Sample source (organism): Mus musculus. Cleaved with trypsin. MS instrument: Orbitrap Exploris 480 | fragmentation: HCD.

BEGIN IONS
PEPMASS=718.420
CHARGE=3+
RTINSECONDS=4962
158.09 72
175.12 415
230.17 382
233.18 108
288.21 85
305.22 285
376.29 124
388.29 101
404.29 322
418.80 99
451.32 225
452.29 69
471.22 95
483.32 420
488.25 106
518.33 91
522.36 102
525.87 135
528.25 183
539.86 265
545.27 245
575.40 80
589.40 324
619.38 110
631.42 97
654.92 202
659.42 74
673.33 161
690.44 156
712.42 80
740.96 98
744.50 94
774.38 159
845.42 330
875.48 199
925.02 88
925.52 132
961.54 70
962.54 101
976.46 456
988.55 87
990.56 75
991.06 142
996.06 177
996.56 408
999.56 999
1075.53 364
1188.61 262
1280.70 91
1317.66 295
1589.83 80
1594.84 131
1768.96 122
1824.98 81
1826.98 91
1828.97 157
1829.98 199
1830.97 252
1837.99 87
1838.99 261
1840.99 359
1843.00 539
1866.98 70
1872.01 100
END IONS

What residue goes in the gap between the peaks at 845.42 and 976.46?
A difference of 131.04 is observed; it matches methionine (M), residue mass 131.04.

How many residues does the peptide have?
Its length is 14 residues.

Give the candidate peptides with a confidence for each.
- (tmtpro)-VK(tmtpro)EIVMATQGPSER (prob. 99%)

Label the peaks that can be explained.
175.12,y1
488.25,y4
545.27,y5
673.33,y6
774.38,y7
845.42,y8
976.46,y9
1075.53,y10
1188.61,y11
1317.66,y12
875.48,y13^2
404.29,b1
418.80,b2^2
483.32,b3^2
539.86,b4^2
589.40,b5^2
654.92,b6^2
690.44,b7^2
740.96,b8^2
158.09,y1-NH3
471.22,y4-NH3
528.25,y5-NH3
376.29,a1
712.42,precursor-H2O^3
305.22,whole tag

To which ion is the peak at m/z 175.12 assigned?
You are looking at y1 at m/z 175.12, which corresponds to the last residue (R), charge 1+.

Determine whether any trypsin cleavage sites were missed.
1 skipped, after K2.

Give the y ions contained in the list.
y1, y4, y5, y6, y7, y8, y9, y10, y11, y12 and y13.

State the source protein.
Liprin-beta-2 (Ppfibp2, O35711), residues 312 to 325.